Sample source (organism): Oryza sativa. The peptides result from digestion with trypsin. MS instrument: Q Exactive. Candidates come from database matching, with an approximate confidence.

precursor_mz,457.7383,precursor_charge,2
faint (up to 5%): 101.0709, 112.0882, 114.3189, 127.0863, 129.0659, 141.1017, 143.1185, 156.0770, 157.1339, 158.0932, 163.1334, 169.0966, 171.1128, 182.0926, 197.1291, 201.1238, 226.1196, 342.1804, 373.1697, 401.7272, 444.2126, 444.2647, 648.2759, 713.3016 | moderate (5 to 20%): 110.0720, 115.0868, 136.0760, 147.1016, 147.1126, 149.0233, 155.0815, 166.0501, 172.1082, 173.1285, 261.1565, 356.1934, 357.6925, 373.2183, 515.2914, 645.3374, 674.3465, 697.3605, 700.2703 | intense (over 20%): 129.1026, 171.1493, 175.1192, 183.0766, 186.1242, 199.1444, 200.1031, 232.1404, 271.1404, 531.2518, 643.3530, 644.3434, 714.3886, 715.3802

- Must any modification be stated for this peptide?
  Negative.

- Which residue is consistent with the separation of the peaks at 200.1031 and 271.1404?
  gap=71.0373; residue=alanine (A); residue mass=71.0371

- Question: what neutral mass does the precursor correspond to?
  913.462 Da, obtained as 2 × (m/z − 1.00728).

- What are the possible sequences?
  AQAISPDGR 99%

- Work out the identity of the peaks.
  Imm-Q = 101.0709 | Imm-R-NH3 = 112.0882 | y1-NH3 = 158.0932 | a2 = 172.1082 | internal IS-CO = 173.1285 | y1 = 175.1192 | b2-H2O = 182.0926 | b2-NH3 = 183.0766 | b2 = 200.1031 | internal IS = 201.1238 | y2 = 232.1404 | b3 = 271.1404 | y5 = 531.2518 | y6 = 644.3434 | y7-H2O = 697.3605 | y7 = 715.3802

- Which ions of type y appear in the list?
  y1, y2, y5, y6 and y7.

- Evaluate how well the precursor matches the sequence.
  With a calculated m/z of 457.7381, the error comes to +0.3 ppm.

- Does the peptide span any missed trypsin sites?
  It has none.

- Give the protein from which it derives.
  Phenylalanine ammonia-lyase (PAL, P14717), residues 209 to 217.